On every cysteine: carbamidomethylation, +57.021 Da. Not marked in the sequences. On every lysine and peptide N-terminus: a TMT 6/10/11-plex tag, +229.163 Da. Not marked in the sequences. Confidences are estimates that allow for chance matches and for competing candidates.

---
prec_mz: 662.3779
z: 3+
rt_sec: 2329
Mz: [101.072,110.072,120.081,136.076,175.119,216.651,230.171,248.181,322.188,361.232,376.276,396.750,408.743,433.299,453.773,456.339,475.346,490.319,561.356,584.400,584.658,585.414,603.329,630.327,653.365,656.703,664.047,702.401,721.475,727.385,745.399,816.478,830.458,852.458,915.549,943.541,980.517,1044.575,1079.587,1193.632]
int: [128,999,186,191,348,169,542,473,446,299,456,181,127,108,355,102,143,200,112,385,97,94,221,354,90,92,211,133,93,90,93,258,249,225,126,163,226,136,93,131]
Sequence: LIQHANVQSYSNLIR, firm
Molecular formula: C85[13C]4H146N25[15N]O25 | Matched intensity: 48% | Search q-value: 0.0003 | From protein: Syntaxin-binding protein 2 (Stxbp2, Q62753) | Location: 425-439 | Organism: Rattus norvegicus | Precursor neutral mass: 1984.112 Da
Annotation:
175.119 → y1
852.458 → y7
980.517 → y8
1079.587 → y9
1193.632 → y10
456.339 → b2
584.400 → b3
361.232 → b4++
396.750 → b5++
453.773 → b6++
727.385 → b11-NH3++
656.703 → p-NH3+++
101.072 → Q immonium
110.072 → H immonium
136.076 → Y immonium
230.171 → whole tag

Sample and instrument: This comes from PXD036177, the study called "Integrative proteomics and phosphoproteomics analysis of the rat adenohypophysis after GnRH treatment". The biological source of the sample is Rattus norvegicus. Experimental condition: material: adenohypophysis; multiplexed conditions: negative control and GnRH (gonadorelin) treated. Proteolysis was carried out with trypsin. MS instrument: Q Exactive HF | fragmentation: HCD.